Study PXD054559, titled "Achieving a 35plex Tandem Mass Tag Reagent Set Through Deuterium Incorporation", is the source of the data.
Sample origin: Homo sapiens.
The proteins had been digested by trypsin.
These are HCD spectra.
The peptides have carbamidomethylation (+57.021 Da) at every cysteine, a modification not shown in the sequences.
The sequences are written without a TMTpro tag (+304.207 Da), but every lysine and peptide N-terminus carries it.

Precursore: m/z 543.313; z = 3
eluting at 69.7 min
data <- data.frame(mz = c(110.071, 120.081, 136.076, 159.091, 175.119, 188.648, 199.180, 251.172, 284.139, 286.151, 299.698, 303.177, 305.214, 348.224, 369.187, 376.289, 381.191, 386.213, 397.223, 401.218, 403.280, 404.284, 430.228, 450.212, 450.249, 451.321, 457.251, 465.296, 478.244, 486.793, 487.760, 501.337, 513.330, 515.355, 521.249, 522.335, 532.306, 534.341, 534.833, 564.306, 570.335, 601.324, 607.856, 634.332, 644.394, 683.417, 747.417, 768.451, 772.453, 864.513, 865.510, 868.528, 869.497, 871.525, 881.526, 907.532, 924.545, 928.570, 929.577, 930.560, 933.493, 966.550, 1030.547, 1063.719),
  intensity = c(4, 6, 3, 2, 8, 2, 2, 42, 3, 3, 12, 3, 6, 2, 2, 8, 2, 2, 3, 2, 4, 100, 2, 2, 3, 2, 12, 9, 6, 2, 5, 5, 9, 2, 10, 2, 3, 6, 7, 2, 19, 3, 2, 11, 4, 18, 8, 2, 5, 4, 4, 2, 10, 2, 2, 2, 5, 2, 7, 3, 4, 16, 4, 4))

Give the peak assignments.
imm W (159.091); y1 (175.119); y2-NH3 (286.151); y2 (303.177); tag ion (305.214); a1 (376.289); internal PPW (381.191); y3-CH4SO (386.213); internal PWL (397.223); b1 (404.284); y3 (450.212); y4-CH4SO (457.251); internal PPPW (478.244); b2 (501.337); y4 (521.249); y9-CH4SO^2 (532.306); y9^2 (564.306); y5-CH4SO (570.335); y5 (634.332); y6-CH4SO (683.417); y6 (747.417); y7-CH4SO (869.497); b5 (881.526); y7 (933.493); y8-CH4SO (966.550); y8 (1030.547)

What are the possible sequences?
VPPPWLIAM(ox)QR
Match confidence: 99%